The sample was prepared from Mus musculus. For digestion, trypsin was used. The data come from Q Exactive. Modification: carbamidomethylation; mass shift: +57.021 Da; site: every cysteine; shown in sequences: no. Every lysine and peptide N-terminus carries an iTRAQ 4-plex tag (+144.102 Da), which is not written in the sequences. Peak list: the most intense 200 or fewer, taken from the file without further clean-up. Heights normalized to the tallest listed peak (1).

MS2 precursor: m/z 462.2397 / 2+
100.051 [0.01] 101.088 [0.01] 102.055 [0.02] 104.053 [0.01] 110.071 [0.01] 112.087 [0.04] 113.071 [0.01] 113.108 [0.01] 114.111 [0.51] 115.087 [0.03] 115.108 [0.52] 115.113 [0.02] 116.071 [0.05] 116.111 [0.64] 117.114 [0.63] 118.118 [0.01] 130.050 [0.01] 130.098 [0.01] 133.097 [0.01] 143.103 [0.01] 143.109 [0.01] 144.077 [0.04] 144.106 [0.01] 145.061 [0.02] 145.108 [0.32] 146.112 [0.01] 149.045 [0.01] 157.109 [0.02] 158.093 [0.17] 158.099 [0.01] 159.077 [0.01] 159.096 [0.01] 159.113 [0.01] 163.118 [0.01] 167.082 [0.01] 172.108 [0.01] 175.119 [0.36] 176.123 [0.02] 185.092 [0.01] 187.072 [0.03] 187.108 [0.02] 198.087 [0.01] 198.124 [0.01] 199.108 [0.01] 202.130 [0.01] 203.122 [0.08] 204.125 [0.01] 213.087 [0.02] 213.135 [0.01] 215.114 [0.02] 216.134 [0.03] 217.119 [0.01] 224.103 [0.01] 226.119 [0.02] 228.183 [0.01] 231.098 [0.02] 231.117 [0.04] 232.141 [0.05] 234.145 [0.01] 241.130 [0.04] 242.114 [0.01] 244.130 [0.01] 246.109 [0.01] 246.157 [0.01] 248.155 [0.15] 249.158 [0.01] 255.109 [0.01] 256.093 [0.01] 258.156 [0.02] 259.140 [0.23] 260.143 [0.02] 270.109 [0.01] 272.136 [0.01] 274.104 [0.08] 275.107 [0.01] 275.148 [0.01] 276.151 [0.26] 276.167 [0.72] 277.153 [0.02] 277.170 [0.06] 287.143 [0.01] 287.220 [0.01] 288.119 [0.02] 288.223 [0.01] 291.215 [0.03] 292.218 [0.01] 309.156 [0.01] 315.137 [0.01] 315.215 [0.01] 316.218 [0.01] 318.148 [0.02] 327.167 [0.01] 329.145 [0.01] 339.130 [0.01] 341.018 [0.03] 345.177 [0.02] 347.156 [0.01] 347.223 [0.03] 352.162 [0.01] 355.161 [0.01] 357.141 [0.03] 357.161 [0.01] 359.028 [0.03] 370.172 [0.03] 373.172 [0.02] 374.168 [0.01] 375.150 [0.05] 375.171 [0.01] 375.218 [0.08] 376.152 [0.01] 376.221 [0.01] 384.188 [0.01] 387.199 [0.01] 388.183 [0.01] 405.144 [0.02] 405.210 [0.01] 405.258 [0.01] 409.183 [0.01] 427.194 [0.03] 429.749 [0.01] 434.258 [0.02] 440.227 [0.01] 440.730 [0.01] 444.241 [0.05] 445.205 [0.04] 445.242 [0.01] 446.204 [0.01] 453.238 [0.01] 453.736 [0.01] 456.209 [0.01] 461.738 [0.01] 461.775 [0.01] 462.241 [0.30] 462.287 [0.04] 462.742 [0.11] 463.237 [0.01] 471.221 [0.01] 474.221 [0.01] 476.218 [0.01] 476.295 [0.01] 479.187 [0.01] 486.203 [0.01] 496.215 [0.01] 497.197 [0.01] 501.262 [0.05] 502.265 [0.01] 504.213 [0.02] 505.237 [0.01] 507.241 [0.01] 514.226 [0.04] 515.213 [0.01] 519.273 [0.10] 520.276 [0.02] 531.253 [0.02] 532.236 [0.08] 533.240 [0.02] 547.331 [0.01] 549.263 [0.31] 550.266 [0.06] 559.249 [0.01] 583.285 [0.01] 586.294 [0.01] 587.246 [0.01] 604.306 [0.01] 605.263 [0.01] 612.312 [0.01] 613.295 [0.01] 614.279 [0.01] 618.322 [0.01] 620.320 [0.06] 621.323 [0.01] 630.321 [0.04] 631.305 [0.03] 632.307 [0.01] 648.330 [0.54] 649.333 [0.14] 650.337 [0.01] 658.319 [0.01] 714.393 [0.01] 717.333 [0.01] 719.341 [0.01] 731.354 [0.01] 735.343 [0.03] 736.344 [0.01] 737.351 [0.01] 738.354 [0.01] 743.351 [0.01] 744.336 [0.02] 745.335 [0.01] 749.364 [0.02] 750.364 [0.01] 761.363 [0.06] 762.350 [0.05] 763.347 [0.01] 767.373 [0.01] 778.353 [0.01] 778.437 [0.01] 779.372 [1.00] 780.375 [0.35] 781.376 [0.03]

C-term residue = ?
Arginine, written R.

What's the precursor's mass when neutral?
A neutral mass of 922.465 Da follows from (m/z − 1.00728) × 2.

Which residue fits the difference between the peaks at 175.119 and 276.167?
The interval measures 101.048 and matches threonine (T), residue mass 101.048.

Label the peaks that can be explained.
102.055 (immonium E); 104.053 (immonium M); 112.087 (immonium R-NH3); 114.111 (reporter ion); 115.108 (reporter ion); 115.113 (reporter ion); 116.111 (reporter ion); 117.114 (reporter ion); 118.118 (reporter ion M+1); 145.061 (internal-SG); 145.108 (tag ion); 146.112 (tag ion M+1); 157.109 (y1-H2O); 158.093 (y1-NH3); 159.077 (internal-GE-CO); 159.096 (y1-NH3 M+1); 159.113 (internal-VS-CO); 175.119 (y1); 176.123 (y1 M+1); 187.072 (internal-GE); 187.108 (internal-VS); 213.087 (internal-ET-H2O); 226.119 (internal-VSG-H2O); 231.098 (internal-ET); 244.130 (internal-VSG); 248.155 (a1); 249.158 (a1 M+1); 256.093 (internal-SGE-H2O); 258.156 (y2-H2O); 259.140 (y2-NH3); 260.143 (y2-NH3 M+1); 270.109 (internal-GET-H2O); 274.104 (internal-SGE); 275.107 (internal-SGE M+1); 276.151 (b1); 276.167 (y2); 277.153 (b1 M+1); 277.170 (y2 M+1); 288.119 (internal-GET); 347.223 (a2); 373.172 (internal-VSGE); 375.150 (internal-SGET); 375.218 (b2); 376.152 (internal-SGET M+1); 376.221 (b2 M+1); 387.199 (y3-H2O); 388.183 (y3-NH3); 405.210 (y3); 434.258 (a3); 444.241 (b3-H2O); 445.205 (y4-NH3); 445.242 (b3-H2O M+1); 446.204 (y4-NH3 M+1); 453.238 (p-H2O^2); 453.736 (p-H2O^2 M+1); 462.241 (p^2); 462.742 (p^2 M+1); 501.262 (b4-H2O); 502.265 (b4-H2O M+1); 519.273 (b4); 520.276 (b4 M+1); 531.253 (y5-H2O); 532.236 (y5-NH3); 533.240 (y5-NH3 M+1); 549.263 (y5); 550.266 (y5 M+1); 630.321 (y6-H2O); 631.305 (y6-NH3); 632.307 (y6-NH3 M+1); 648.330 (y6); 649.333 (y6 M+1); 650.337 (y6 M+2); 731.354 (b6-H2O); 749.364 (b6); 750.364 (b6 M+1)

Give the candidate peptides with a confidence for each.
MVSGETR (almost certain)

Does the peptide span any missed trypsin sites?
Count: 0.